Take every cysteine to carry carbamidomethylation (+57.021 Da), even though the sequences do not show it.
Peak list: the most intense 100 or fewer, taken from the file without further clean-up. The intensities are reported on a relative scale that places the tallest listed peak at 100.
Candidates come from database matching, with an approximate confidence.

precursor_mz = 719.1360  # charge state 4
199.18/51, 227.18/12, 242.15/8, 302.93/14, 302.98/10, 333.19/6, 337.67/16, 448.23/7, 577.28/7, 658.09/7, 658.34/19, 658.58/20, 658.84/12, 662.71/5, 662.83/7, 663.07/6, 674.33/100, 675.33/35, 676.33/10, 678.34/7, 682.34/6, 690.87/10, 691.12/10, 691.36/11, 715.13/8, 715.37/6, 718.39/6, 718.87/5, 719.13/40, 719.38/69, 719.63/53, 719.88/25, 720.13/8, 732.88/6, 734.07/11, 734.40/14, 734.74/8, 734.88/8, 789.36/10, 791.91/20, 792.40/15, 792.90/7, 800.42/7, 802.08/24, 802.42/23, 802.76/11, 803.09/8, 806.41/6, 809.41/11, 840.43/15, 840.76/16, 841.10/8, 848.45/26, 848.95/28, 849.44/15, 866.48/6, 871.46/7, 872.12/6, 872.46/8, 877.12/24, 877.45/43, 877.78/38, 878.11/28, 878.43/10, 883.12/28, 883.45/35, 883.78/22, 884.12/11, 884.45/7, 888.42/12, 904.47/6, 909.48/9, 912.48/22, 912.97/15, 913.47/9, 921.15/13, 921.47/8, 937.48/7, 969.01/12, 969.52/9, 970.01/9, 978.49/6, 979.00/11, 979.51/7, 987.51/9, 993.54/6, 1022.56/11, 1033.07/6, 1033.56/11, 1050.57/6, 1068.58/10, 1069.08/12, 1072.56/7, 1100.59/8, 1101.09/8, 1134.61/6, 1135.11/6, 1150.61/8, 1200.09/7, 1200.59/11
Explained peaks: 199.18: a2, 227.18: b2, 242.15: int(IQ), 337.67: y5 2+, 448.23: y3, 577.28: y4, 662.71: b17 3+, 674.33: y5, 675.33: y5 13C, 676.33: y5 13C2, 678.34: y11 2+, 719.13: parent 4+, 719.38: parent 4+ 13C, 719.63: parent 4+ 13C2, 719.88: parent 4+ 13C3, 734.07: b19 3+, 734.40: b19 3+ 13C, 734.88: y12 2+, 789.36: y6, 791.91: y13 2+, 802.08: y20 3+, 802.42: y20 3+ 13C, 802.76: y20 3+ 13C2, 809.41: b7, 840.43: y21 3+, 840.76: y21 3+ 13C, 841.10: y21 3+ 13C2, 848.45: y14 2+, 848.95: y14 2+ 13C, 849.44: y14 2+ 13C2, 883.12: y22 3+, 883.45: y22 3+ 13C, 883.78: y22 3+ 13C2, 884.12: y22 3+ 13C3, 888.42: y7, 912.48: y15 2+, 912.97: y15 2+ 13C, 937.48: b8, 969.01: y16 2+, 993.54: b17 2+, 1033.07: y17 2+, 1033.56: b9-NH3, 1050.57: b9, 1068.58: y18 2+, 1069.08: y18 2+ 13C, 1100.59: b19 2+, 1101.09: b19 2+ 13C
Top hit: LIQDHMAKLQLNLRPVDVDPECLR (prob. 99%)
Theoretical neutral mass: 2872.5052 Da | Mass error: +3.4 ppm | Matched intensity: 62% | Cleavages seen: 16 of 23 | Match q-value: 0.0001 | From protein: Histone acetyltransferase KAT6A (KAT6A, Q92794) | Residues: 752-775 | Taxon: Homo sapiens

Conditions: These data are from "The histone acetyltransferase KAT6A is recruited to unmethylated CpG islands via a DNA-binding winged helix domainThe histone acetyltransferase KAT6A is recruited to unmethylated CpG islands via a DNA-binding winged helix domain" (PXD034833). The sample was taken from Homo sapiens. Sample conditions: strain: HEK293; material: cells; extract: FLAG immunoprecipitation. Protein digestion was performed with trypsin. Mass spectrometer Q Exactive HF, fragmentation HCD.